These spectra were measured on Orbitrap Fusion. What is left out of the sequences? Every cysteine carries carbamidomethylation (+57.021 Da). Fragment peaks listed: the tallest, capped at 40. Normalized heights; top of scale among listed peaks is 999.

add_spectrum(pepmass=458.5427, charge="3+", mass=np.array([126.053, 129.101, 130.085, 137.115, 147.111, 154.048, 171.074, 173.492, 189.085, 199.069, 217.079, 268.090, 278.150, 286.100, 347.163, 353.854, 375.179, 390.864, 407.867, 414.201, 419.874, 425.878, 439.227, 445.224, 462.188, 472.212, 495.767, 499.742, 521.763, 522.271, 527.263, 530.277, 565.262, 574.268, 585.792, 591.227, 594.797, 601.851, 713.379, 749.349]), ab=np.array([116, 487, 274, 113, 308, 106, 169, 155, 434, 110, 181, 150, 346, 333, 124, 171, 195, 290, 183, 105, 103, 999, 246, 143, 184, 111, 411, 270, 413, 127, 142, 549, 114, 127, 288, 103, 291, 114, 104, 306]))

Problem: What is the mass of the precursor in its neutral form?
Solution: Neutral mass = 3 × (m/z − 1.00728) = 1372.606 Da.

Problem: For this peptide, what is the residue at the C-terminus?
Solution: K (lysine).

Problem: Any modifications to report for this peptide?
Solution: Yes. Modification(s): phosphorylation on S3.

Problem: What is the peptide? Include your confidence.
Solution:
* SES[Phospho]LKGREEMK 0.98

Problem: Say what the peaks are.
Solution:
129.101	y1-H2O+
130.085	y1-NH3+
147.111	y1+
189.085	a2+
199.069	b2-H2O+
217.079	b2+
278.150	y2+
286.100	b3-H3PO4+
375.179	y6++
425.878	precursor-H3PO4+++
439.227	y7++
472.212	internal GREE
495.767	y8++
499.742	b9-H3PO4++
530.277	y9-H3PO4++
565.262	b10-H3PO4++
594.797	y10-H3PO4++
749.349	y6+

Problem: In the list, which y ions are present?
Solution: y1, y2, y6, y7 and y8.

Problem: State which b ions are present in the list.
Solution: b2.